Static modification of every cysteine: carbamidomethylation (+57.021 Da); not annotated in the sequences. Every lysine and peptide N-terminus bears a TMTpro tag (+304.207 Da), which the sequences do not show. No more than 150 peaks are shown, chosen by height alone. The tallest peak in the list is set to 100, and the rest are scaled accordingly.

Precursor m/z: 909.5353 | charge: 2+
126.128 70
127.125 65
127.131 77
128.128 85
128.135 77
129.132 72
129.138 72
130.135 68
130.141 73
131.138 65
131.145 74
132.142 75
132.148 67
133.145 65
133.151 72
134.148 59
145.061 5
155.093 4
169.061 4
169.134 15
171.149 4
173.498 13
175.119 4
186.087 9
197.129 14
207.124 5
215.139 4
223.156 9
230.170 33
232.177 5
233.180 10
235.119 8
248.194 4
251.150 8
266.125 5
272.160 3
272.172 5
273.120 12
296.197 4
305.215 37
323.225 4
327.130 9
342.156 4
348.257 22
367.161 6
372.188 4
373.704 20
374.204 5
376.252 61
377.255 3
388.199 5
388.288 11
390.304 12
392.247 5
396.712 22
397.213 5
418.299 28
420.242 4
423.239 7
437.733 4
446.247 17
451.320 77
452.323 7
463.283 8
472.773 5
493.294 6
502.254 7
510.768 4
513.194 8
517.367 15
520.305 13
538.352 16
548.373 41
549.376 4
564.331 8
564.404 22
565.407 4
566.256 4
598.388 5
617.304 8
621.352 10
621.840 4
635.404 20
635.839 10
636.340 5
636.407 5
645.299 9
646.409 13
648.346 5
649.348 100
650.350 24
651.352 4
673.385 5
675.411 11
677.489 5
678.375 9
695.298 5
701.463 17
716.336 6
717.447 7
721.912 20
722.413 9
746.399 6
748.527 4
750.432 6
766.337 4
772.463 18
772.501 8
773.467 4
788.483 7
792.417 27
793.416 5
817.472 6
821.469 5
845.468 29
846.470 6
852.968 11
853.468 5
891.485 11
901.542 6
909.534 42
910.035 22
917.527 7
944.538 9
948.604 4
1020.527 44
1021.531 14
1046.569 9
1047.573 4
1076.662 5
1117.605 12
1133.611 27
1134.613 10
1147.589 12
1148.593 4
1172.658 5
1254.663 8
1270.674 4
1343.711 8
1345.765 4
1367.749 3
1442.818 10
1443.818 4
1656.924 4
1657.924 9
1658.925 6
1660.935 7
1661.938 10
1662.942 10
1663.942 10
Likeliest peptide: LVEAAEEAHLK
Confidence in the match: 99%
Molecular formula: C69[13C]14H138N16[15N]4O24
Monoisotopic mass: 1817.0544 Da
Cleavages seen: 10 of 10
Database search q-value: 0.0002
From protein: Voltage-dependent calcium channel subunit alpha-2/delta-3 (Cacna2d3, Q8CFG5)
Precursor neutral mass: 1817.056 Da
Fragment assignments:
451.320  y1 +K
564.404  y2 +L
701.463  y3 +H
772.501  y4 +A
901.542  y5 +E
1172.658  y8 +AAE
418.299  b1 +L
517.367  b2 +V
646.409  b3 +E
717.447  b4 +A
788.483  b5 +A
917.527  b6 +E
1046.569  b7 +E
1117.605  b8 +A
1254.663  b9 +H
1367.749  b10 +L
390.304  a1
909.534  parent^2+
305.215  tag ion
126.128  reporter
127.125  reporter
127.131  reporter
128.128  reporter
128.135  reporter
129.132  reporter
129.138  reporter
130.135  reporter
130.141  reporter
131.138  reporter
131.145  reporter
132.142  reporter
132.148  reporter
133.145  reporter
133.151  reporter
134.148  reporter
452.323  y1 isotope
565.407  y2 isotope
910.035  parent^2+ isotope
1047.573  b7 isotope

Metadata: Sample source (organism): Rattus norvegicus. Sample details: material: whole brain. The protease here was trypsin. MS/MS on Orbitrap Fusion, fragmentation by HCD.